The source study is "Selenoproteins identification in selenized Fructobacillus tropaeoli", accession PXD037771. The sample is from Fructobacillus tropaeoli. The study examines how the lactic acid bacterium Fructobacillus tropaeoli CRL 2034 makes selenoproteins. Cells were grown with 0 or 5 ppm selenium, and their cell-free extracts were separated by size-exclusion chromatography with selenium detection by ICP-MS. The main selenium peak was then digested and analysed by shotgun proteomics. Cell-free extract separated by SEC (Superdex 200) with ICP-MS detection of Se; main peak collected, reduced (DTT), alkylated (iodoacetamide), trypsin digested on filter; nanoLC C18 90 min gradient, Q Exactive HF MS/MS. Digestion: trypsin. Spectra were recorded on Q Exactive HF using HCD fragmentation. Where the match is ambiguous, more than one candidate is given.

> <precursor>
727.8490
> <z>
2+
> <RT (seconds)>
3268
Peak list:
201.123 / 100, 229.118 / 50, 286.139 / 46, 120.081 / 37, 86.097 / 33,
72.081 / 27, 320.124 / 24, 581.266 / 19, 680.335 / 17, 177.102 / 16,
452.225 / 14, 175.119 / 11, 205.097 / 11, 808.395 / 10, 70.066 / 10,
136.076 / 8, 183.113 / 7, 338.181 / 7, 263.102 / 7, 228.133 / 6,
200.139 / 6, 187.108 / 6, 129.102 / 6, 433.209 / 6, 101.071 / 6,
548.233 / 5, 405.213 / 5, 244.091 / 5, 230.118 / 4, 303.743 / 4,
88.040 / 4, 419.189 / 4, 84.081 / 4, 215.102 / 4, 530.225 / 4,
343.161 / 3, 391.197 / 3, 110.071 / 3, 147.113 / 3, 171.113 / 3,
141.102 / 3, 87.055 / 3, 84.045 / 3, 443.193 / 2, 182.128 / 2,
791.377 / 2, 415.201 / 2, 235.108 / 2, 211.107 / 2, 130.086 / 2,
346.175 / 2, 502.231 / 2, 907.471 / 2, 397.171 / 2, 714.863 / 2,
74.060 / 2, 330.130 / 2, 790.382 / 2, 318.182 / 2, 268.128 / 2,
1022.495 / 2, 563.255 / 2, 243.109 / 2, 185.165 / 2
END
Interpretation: DLGFDVQVENYR (prob. 0.99)
Molecular formula: C64H95N17O22; Bonds covered: 10 of 11; Order not shown by the fragments: D1-L2
Annotated peaks: 72.08 -> V immonium, 84.05 -> E-18 immonium, 86.10 -> L/I immonium, 87.06 -> N immonium, 88.04 -> a1, 101.07 -> Q immonium, 120.08 -> F immonium, 136.08 -> Y immonium, 171.11 -> LG internal, 175.12 -> y1, 177.10 -> GF-28 internal, 187.11 -> DV-28 internal, 200.14 -> VQ-28 internal, 201.12 -> a2, 205.10 -> GF internal, 211.11 -> b2-18, 215.10 -> DV internal, 228.13 -> VQ internal, 229.12 -> b2, 235.11 -> FD-28 internal, 244.09 -> EN internal, 263.10 -> FD internal, 268.13 -> b3-18, 286.14 -> b3, 318.18 -> LGF internal, 320.12 -> GFD internal, 338.18 -> y2, 343.16 -> DVQ internal, 405.21 -> a4, 415.20 -> b4-18, 419.19 -> GFDV internal, 433.21 -> b4, 452.23 -> y3, 530.23 -> b5-18, 548.23 -> b5, 563.26 -> y4-18, 581.27 -> y4, 680.34 -> y5, 790.38 -> y6-18, 791.38 -> y6-17, 808.40 -> y6, 907.47 -> y7, 1022.50 -> y8